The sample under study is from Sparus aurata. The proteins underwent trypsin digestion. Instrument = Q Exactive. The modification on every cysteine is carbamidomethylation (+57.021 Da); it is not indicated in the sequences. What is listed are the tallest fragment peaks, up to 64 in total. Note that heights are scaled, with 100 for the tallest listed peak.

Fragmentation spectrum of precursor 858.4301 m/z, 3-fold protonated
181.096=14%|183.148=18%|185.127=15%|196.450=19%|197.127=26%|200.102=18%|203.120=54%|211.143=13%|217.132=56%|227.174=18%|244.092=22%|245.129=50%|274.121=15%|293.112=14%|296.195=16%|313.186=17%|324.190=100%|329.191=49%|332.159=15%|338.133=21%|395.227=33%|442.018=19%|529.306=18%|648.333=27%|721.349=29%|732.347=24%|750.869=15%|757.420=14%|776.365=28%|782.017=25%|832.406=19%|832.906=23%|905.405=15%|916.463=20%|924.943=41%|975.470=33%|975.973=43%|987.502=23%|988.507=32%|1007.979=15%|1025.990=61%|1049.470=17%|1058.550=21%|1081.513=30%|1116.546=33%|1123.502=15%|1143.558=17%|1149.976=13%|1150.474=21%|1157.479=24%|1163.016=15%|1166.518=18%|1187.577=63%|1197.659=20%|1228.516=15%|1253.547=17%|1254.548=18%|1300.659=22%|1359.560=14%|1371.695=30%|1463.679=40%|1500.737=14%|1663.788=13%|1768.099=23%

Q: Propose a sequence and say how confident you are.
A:
- (-17.03)-QVLAQTTGQYEALAEACEVQRPK: 99%

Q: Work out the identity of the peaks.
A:
296.195,a3
313.186,int LAQ
324.190,b3
395.227,b4
750.869,y13²⁺
832.406,y14²⁺
832.906,y14²⁺ iso1
916.463,y7
924.943,y16²⁺
975.470,y17²⁺
975.973,y17²⁺ iso1
987.502,y8
1025.990,y18²⁺
1081.513,y19-NH3²⁺
1116.546,y9
1187.577,y10
1300.659,y11
1371.695,y12
1500.737,y13
1663.788,y14

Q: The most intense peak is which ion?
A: m/z 324.190: b3, the first 3 residues (QVL), charge 1+.

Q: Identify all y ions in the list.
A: y7, y8, y9, y10, y11, y12, y13, y14, y16, y17 and y18.